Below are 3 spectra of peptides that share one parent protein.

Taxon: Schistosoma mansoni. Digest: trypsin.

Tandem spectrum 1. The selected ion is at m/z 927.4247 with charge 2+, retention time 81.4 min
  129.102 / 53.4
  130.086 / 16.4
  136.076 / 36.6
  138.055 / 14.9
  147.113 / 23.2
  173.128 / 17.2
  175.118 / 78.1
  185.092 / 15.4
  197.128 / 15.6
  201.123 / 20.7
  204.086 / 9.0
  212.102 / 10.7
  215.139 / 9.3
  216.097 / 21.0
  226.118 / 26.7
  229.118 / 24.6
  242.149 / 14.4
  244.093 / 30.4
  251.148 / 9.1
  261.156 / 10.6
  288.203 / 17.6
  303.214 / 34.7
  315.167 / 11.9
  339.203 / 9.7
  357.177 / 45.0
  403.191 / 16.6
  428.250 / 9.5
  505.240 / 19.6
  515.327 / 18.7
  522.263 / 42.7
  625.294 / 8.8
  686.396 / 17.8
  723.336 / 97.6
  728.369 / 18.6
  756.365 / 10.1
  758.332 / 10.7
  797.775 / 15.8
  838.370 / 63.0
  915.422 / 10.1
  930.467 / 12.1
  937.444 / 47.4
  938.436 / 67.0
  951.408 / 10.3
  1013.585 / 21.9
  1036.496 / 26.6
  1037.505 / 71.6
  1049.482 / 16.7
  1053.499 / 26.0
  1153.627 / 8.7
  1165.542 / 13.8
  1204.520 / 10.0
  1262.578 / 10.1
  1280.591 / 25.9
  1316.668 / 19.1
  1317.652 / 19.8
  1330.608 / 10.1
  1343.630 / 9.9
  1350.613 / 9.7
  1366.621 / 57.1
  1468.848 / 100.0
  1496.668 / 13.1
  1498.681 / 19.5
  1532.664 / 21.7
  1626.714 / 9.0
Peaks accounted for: 136.076 = Imm-Y, 175.118 = y1, 201.123 = a2, 229.118 = b2, 357.177 = b3, 505.240 = y4-NH3, 522.263 = y4, 723.336 = y6, 838.370 = y7, 937.444 = y8, 1036.496 = y9, 1165.542 = y10, 1262.578 = y11-NH3, 1366.621 = y12
Possible peptides:
* IDQMSNEVVDSNPYSR [99%]

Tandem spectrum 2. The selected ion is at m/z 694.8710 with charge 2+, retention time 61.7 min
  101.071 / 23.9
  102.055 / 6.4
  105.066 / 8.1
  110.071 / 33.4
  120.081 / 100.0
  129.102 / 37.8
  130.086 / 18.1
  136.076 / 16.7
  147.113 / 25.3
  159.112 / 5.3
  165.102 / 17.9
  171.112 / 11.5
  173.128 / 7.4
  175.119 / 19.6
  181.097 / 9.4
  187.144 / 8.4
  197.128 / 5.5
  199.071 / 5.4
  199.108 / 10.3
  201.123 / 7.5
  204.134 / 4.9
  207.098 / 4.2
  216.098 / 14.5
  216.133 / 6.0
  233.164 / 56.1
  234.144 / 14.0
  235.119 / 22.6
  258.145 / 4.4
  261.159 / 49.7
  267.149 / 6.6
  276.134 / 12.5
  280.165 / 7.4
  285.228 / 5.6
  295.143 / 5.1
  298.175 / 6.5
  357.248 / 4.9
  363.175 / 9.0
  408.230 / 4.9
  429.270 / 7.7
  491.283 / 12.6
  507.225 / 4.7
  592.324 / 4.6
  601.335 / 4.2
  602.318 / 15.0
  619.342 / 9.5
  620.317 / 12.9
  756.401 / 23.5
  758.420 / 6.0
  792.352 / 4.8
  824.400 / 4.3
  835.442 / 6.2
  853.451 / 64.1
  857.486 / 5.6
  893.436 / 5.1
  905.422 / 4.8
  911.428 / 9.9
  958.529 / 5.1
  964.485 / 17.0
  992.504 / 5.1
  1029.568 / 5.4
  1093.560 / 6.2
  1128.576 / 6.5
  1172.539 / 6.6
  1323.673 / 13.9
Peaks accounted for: 101.071 = Imm-Q, 110.071 = Imm-H, 120.081 = Imm-F, 129.102 = y1-H2O, 130.086 = y1-NH3, 147.113 = y1, 171.112 = int GL, 173.128 = int LS-CO, 201.123 = int LS, 216.098 = int QS, 216.133 = y2-H2O, 233.164 = a2, 234.144 = y2, 235.119 = int PH, 258.145 = int SGL, 261.159 = b2, 267.149 = int FF-CO, 276.134 = int FQ, 295.143 = int FF, 363.175 = int QPH, 408.230 = b3, 491.283 = y5, 601.335 = y6-H2O, 602.318 = y6-NH3, 619.342 = y6, 620.317 = int PHQSGL, 756.401 = y7, 835.442 = y8-H2O, 853.451 = y8, 964.485 = y9-NH3, 1128.576 = y10
Possible peptides:
* LFFQPHQSGLSK [99%]

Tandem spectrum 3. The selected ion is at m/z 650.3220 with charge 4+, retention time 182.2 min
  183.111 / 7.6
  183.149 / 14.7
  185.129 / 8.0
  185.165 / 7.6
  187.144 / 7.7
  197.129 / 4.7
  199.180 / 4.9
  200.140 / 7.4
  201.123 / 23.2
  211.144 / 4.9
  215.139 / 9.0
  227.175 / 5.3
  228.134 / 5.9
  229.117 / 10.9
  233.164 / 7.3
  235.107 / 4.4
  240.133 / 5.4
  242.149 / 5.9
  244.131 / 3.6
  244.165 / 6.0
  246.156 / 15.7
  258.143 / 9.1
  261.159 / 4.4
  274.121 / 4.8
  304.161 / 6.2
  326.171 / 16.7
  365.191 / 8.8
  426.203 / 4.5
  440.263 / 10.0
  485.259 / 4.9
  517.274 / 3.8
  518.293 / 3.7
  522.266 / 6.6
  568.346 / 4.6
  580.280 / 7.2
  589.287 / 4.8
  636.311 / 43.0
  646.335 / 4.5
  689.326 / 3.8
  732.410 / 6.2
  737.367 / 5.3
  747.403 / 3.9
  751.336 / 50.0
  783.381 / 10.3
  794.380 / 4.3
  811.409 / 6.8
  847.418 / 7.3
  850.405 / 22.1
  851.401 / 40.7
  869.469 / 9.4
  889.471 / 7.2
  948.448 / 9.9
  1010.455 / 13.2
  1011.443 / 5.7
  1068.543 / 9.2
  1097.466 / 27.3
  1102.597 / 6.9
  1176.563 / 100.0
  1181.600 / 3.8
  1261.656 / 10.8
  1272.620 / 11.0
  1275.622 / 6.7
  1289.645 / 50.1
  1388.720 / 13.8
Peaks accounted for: 183.111 = int LS-H2O, 183.149 = int PI-CO, 201.123 = int LS, 211.144 = int PI, 228.134 = int GGL, 229.117 = int ID, 244.131 = int KD, 246.156 = y2, 326.171 = int PID, 365.191 = b4, 426.203 = b8++, 522.266 = y4, 636.311 = y5, 751.336 = y6, 850.405 = y7, 851.401 = b8, 948.448 = b9, 1097.466 = y9, 1176.563 = b11, 1261.656 = a12, 1272.620 = b12-NH3, 1289.645 = b12, 1388.720 = b13
Possible peptides:
* HGGLKDENPIDLVLSC[Carbamidomethyl]VDNFEAR [99%]

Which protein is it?
Ubiquitin-like modifier-activating enzyme 5 (G4VPP3).

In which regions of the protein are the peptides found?
IDQMSNEVVDSNPYSR (44-59), LFFQPHQSGLSK (120-131), HGGLKDENPIDLVLSCVDNFEAR (170-192).

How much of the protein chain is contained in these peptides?
Of 436 residues, they cover 51 (12%).